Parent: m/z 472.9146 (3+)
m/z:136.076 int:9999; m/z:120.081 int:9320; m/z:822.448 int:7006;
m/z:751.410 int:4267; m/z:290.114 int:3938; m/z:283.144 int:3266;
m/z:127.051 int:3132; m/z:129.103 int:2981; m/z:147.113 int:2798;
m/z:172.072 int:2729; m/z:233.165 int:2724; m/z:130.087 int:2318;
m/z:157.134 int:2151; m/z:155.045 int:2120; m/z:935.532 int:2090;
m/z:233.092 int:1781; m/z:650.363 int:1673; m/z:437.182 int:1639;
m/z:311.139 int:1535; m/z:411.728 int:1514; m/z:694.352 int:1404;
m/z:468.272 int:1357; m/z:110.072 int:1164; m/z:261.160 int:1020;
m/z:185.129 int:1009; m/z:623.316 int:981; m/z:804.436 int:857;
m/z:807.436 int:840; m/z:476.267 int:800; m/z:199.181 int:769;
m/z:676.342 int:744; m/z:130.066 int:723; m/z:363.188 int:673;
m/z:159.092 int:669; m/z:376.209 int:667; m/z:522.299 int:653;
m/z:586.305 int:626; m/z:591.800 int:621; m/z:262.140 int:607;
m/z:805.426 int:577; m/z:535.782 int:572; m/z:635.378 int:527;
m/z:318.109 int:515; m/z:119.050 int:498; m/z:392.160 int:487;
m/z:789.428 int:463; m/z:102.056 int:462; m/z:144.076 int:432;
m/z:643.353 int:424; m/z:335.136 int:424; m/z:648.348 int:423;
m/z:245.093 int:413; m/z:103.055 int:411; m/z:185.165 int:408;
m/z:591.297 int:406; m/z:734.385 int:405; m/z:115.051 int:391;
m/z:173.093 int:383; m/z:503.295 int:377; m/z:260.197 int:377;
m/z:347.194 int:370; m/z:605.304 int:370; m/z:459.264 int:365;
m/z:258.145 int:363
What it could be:
* GNYFLATFRAEK 0.99
Monoisotopic mass: 1415.7197 Da; Share of listed intensity explained: 71%; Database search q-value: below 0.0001; Protein match: Sucrase-isomaltase, intestinal (Mgam2-ps, A0A571BDS5); Protein positions: 1725-1736; Organism: Mus musculus; Measured neutral mass: 1415.722 Da; Residues whose order the peaks leave open: G1-N2, A10-E11
Ion assignments:
m/z:136.076 int:9999 assignment:Imm-Y; m/z:120.081 int:9320 assignment:Imm-F; m/z:822.448 int:7006 assignment:y(7)+;
m/z:751.410 int:4267 assignment:y(6)+; m/z:290.114 int:3938 assignment:none; m/z:283.144 int:3266 assignment:internal-YF-CO;
m/z:127.051 int:3132 assignment:none; m/z:129.103 int:2981 assignment:y(1)-H2O+; m/z:147.113 int:2798 assignment:y(1)+;
m/z:172.072 int:2729 assignment:b(2)+; m/z:233.165 int:2724 assignment:internal-FL-CO; m/z:130.087 int:2318 assignment:y(1)-NH3+;
m/z:157.134 int:2151 assignment:internal-LA-CO; m/z:155.045 int:2120 assignment:b(2)-NH3+; m/z:935.532 int:2090 assignment:y(8)+;
m/z:233.092 int:1781 assignment:none; m/z:650.363 int:1673 assignment:y(5)+; m/z:437.182 int:1639 assignment:none;
m/z:311.139 int:1535 assignment:internal-YF; m/z:411.728 int:1514 assignment:y(7)++; m/z:694.352 int:1404 assignment:none;
m/z:468.272 int:1357 assignment:y(8)++; m/z:110.072 int:1164 assignment:none; m/z:261.160 int:1020 assignment:internal-FL;
m/z:185.129 int:1009 assignment:internal-LA; m/z:623.316 int:981 assignment:none; m/z:804.436 int:857 assignment:y(7)-H2O+;
m/z:807.436 int:840 assignment:none; m/z:476.267 int:800 assignment:none; m/z:199.181 int:769 assignment:none;
m/z:676.342 int:744 assignment:none; m/z:130.066 int:723 assignment:none; m/z:363.188 int:673 assignment:none;
m/z:159.092 int:669 assignment:none; m/z:376.209 int:667 assignment:y(6)++; m/z:522.299 int:653 assignment:none;
m/z:586.305 int:626 assignment:none; m/z:591.800 int:621 assignment:none; m/z:262.140 int:607 assignment:none;
m/z:805.426 int:577 assignment:y(7)-NH3+; m/z:535.782 int:572 assignment:none; m/z:635.378 int:527 assignment:none;
m/z:318.109 int:515 assignment:b(3)-NH3+; m/z:119.050 int:498 assignment:none; m/z:392.160 int:487 assignment:none;
m/z:789.428 int:463 assignment:none; m/z:102.056 int:462 assignment:Imm-E; m/z:144.076 int:432 assignment:a(2)+;
m/z:643.353 int:424 assignment:none; m/z:335.136 int:424 assignment:b(3)+; m/z:648.348 int:423 assignment:none;
m/z:245.093 int:413 assignment:none; m/z:103.055 int:411 assignment:none; m/z:185.165 int:408 assignment:none;
m/z:591.297 int:406 assignment:none; m/z:734.385 int:405 assignment:y(6)-NH3+; m/z:115.051 int:391 assignment:none;
m/z:173.093 int:383 assignment:internal-AT; m/z:503.295 int:377 assignment:y(4)+; m/z:260.197 int:377 assignment:none;
m/z:347.194 int:370 assignment:y(3)+; m/z:605.304 int:370 assignment:none; m/z:459.264 int:365 assignment:y(8)-H2O++;
m/z:258.145 int:363 assignment:y(2)-H2O+

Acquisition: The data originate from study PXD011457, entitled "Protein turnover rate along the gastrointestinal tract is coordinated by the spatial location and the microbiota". The biological source of the sample is Mus musculus. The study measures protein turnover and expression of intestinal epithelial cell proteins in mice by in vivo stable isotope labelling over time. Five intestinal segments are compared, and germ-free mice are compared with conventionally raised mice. Sample conditions: fraction: SAX fraction pH 3. Proteolysis was carried out with trypsin. The peptide ions were fragmented by HCD.